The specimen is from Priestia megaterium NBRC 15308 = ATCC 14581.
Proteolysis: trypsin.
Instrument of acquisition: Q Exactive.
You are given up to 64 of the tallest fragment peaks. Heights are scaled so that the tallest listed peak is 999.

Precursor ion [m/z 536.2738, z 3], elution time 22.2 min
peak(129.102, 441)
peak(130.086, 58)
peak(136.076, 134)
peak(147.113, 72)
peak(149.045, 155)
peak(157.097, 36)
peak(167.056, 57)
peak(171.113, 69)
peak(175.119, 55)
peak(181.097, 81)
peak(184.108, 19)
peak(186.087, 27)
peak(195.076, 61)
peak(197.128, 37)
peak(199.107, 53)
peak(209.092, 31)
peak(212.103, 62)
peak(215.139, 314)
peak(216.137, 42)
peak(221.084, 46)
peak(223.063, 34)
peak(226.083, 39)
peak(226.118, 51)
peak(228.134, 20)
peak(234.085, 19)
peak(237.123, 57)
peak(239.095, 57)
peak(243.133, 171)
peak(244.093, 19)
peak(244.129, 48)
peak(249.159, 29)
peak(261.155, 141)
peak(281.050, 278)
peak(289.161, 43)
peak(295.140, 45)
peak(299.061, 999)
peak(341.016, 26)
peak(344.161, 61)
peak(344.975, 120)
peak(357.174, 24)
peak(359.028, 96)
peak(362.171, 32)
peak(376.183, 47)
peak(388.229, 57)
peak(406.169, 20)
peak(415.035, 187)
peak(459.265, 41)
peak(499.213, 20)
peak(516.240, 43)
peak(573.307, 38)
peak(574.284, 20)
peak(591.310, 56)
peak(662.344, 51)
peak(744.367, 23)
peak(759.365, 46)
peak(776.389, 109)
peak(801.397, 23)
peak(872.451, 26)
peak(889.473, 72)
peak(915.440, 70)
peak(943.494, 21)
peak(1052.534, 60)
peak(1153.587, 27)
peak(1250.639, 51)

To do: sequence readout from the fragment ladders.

Precursor at m/z 536.2738 and 3+, hence neutral mass 1605.800 Da.

y series (read from the C-terminus; start 19.018, water plus a proton):
y1 147.113: +128.095 = K
y2 261.155: +114.042 = N
y3 376.183: +115.028 = D
y5 591.310: +215.127 = a gap (could be K + S, in either order)
y6 662.344: +71.034 = A
y7 776.389: +114.045 = N
y8 889.473: +113.084 = L/I
y9 1052.534: +163.061 = Y
y10 1153.587: +101.053 = T
y11 1250.639: +97.052 = P
Last y ion to whole peptide (MH+): 356.17 = a gap (residues unknown)

b ions in order from the N-terminus, measured from a proton (1.007):
b2 243.133: +242.126 = a gap (could be E + L/I, or K + N, in either order)
b3 357.174: +114.041 = N

The steps fix <gap 242.126>NPTYLNA<gap 215.127>DNK, where a mass stands for residues that they leave open. Read L as L or I.

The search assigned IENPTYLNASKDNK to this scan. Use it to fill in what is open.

Gap 242.126 -> IE (242.127)
Gap 215.127 -> SK (215.127)
Peptide mass: 1605.800 Da (calculated).

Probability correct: 0.99
Assigned peaks: y1-H2O = 129.10 | y1-NH3 = 130.09 | immonium Y = 136.08 | y1 = 147.11 | a2 = 215.14 | b2 = 243.13 | y2-NH3 = 244.13 | y2 = 261.16 | internal-PTY-H2O = 344.16 | b3 = 357.17 | internal-PTY = 362.17 | y3 = 376.18 | y5-NH3 = 574.28 | y5 = 591.31 | y6 = 662.34 | y7-NH3 = 759.37 | y7 = 776.39 | y8-NH3 = 872.45 | y8 = 889.47 | y9 = 1052.53 | y10 = 1153.59 | y11 = 1250.64